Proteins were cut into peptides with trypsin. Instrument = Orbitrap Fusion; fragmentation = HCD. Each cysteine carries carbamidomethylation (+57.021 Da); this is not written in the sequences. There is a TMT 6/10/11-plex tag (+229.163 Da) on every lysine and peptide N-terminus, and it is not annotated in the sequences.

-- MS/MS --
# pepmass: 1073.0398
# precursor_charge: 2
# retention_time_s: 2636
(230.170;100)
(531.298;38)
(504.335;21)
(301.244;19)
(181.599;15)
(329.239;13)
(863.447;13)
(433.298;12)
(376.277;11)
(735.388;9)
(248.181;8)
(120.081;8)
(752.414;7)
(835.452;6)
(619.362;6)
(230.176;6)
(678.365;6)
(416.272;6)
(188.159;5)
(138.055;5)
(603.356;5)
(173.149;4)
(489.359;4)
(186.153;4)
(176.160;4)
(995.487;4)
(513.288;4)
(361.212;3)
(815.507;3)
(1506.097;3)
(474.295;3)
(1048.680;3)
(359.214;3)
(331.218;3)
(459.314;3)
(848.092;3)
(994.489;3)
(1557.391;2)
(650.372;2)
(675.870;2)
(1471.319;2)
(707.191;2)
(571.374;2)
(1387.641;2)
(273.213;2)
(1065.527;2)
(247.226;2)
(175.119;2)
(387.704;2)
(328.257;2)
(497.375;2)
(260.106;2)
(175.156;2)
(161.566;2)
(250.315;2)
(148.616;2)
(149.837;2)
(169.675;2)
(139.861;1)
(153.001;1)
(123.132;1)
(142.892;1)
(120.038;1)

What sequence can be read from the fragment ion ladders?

The neutral mass of the precursor (m/z 1073.0398, 2+) is 2144.065 Da.

y series from the C-terminal end, starting value H2O + H+ (19.018):
y1 376.277: +357.259 = K(+229.16)
y2 433.298: +57.021 = G
y3 504.335: +71.037 = A
y4 619.362: +115.027 = D
Spacing between the final y ion and MH+: 1525.71 = an unread stretch

b series, N-terminal end first, starting from the mass of a proton (1.007):
b1 329.239: +328.232 = V with the terminal +229.16
b2 416.272: +87.033 = S
b3 531.298: +115.026 = D
b4 678.365: +147.067 = F
b5 735.388: +57.023 = G
b6 863.447: +128.059 = Q
b7 994.489: +131.042 = M
b8 1065.527: +71.038 = A

Given the precursor mass, the b ion at 1065.527 and the y ion at 619.362 break bonds that are 461.19 apart: an unread stretch

Together the steps give VSDFGQMA(461.19 Da)DAGK, with each open stretch written as its mass.

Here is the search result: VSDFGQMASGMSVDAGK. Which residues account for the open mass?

461.19: SGMSV, 461.194 by calculation
Whole peptide: calculated 2144.065 Da, measured 2144.065.

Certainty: 99%
Fragment matches: immonium F at 120.081, intact tag at 230.170, int(QM) at 260.106, a1 at 301.244, b1 at 329.239, y1 at 376.277, b2 at 416.272, y2 at 433.298, y3 at 504.335, b3-H2O at 513.288, b3 at 531.298, y4 at 619.362, a4 at 650.372, b4 at 678.365, b5 at 735.388, a6 at 835.452, b6 at 863.447, b7 at 994.489, b8 at 1065.527